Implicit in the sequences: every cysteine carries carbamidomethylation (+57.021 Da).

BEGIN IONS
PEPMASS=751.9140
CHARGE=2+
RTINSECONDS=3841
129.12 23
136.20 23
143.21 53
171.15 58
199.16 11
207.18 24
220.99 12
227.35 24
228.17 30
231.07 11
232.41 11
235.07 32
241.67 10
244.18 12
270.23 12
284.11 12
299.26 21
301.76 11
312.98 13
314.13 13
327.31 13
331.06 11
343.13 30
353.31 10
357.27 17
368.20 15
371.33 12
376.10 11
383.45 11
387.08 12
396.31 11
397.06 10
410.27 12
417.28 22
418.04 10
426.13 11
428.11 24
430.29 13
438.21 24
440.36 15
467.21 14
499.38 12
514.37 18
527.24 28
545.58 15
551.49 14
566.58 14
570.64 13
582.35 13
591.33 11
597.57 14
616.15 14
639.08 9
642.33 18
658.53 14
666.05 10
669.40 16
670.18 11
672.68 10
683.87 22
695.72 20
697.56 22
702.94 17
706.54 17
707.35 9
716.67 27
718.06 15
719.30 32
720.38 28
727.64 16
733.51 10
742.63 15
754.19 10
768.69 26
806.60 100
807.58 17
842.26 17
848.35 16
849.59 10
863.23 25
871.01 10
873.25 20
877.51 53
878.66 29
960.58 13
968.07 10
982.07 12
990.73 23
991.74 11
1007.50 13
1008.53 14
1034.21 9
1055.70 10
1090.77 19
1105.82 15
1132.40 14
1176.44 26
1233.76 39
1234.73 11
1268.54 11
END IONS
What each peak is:
  551.49 y5+
  719.30 y7+
  806.60 y8+
  877.51 y9+
  990.73 y10+
  1105.82 y11+
  1233.76 y13+
  716.67 y15++
  171.15 b2+
  270.23 b3+
  327.31 b4+
  697.56 b8+
  129.12 y1-H2O+
  143.21 a2+
  299.26 a4+
  136.20 Imm-Y
  807.58 y8+ 13C
  878.66 y9+ 13C
  991.74 y10+ 13C
  1234.73 y13+ 13C
ID: AVVGADLASPAGYALK [very strong]
Mods: none
Theoretical neutral mass: 1501.8140 Da
Bonds covered: 10 of 15
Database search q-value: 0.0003
Measured neutral mass: 1501.813 Da

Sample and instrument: The sample is from Methylorubrum extorquens PA1. Enzyme: trypsin. Precursors were fragmented using HCD; instrument: Orbitrap Fusion. Fragment masses are of low resolution, good to about 0.5 m/z.